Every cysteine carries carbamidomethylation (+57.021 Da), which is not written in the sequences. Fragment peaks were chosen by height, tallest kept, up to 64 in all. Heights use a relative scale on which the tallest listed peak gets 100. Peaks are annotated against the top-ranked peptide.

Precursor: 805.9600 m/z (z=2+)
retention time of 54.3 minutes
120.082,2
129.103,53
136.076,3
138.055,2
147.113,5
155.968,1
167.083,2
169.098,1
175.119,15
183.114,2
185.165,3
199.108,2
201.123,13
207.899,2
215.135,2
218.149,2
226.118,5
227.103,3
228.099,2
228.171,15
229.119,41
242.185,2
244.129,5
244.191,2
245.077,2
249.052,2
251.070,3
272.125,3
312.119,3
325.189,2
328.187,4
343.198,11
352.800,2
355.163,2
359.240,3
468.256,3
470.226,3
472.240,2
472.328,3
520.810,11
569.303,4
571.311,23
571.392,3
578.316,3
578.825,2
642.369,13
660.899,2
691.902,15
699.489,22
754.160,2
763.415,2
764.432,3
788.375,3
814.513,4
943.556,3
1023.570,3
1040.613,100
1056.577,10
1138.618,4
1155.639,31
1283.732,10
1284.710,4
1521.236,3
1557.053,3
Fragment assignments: 175.119 y(1) | 199.108 int. PE-CO | 201.123 a(2) | 227.103 int. PE | 228.171 int. VK | 229.119 b(2) | 244.129 int. KD | 245.077 int. ED | 328.187 b(3) | 343.198 int. VKD | 359.240 y(3) | 470.226 int. KDPE | 472.240 int. EVKD | 472.328 y(4) | 520.810 y(9)++ | 571.311 b(5) | 571.392 y(5) | 642.369 y(11)++ | 691.902 y(12)++ | 699.489 y(6) | 814.513 y(7) | 943.556 y(8) | 1040.613 y(9) | 1138.618 y(10)-NH3 | 1155.639 y(10) | 1283.732 y(11)
Rank 1: VEVKDPEDKVILAR (0.99)
Modified residues: none
Elemental formula: C71H123N19O23
Calculated monoisotopic mass: 1609.9039 Da
Precursor error: +0.9 ppm
Matched intensity: 70%
From protein: Transmembrane emp24 domain-containing protein 9 (TMED9, Q9BVK6)
Protein positions: 87-100
Taxon: Homo sapiens
Stretches of unproven order: V1-E2, L12-A13

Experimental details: Species sampled: Homo sapiens. Experimental condition: material: colon mucosa biopsy (sigmoid); clinical group: ulcerative colitis (non-inflamed tissue); method: nanoLC C18, Q Exactive Plus, positive DDA, label-free. Fragmentation was carried out by HCD.